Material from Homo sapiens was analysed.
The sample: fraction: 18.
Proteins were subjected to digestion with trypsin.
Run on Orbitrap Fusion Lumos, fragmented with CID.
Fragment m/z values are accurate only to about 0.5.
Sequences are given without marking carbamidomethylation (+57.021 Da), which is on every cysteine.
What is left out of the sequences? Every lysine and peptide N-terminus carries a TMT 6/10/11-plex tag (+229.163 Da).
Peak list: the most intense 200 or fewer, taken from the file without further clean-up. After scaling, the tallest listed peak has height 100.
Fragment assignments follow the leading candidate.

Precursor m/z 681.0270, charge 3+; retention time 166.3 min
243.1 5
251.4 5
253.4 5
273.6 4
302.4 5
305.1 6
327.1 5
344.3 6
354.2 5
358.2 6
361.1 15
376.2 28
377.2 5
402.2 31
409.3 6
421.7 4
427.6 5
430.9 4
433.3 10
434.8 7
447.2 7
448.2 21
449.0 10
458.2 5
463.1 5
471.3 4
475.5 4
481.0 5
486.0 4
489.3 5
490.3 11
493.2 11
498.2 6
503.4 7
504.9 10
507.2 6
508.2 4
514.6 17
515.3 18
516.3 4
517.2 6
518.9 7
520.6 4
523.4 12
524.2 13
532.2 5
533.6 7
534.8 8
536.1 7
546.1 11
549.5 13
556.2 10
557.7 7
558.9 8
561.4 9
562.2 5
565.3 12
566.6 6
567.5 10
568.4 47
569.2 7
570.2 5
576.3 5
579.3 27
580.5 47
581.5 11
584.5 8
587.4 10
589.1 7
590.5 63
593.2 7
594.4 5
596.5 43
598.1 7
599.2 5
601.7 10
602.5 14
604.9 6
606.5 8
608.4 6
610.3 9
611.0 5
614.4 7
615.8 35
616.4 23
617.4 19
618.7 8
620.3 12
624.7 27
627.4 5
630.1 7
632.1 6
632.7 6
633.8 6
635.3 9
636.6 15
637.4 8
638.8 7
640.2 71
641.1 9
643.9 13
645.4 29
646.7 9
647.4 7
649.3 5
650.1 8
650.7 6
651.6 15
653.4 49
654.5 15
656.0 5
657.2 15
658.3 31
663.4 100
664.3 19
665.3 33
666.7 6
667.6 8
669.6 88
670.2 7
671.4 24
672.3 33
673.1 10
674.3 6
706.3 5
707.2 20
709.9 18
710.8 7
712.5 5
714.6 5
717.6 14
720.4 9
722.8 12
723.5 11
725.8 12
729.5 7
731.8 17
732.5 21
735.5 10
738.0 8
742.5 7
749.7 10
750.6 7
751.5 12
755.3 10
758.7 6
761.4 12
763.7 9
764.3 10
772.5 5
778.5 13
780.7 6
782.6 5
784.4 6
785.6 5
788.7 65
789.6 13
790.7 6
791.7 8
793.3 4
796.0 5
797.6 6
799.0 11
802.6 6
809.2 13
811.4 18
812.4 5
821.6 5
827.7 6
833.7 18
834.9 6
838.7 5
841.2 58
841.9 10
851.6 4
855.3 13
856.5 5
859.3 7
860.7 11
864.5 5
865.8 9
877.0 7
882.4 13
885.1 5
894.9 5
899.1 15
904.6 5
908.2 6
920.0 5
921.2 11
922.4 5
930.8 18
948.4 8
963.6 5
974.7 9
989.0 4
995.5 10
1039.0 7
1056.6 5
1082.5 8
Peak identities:
  788.7 b13-H2O^2 or y15-H2O^2
  841.2 b14^2
  580.5 b9^2
  615.8 b10^2
  672.3 b11-H2O^2
  579.3 y5
  448.2 y4 or b2
  811.4 y7
  361.1 y3
  882.4 y8
  995.5 y9
  812.4 y7+i
Likeliest peptide: FAADIISVLAMTMSGER (very likely, 90%)
Intensity explained: 14% | Cleavages seen: 5 of 16 | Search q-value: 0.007 | Source protein: 26S proteasome non-ATPase regulatory subunit 2 (PSMD2, Q13200) | Position in protein: 121-137 | Neutral mass: 2040.059 Da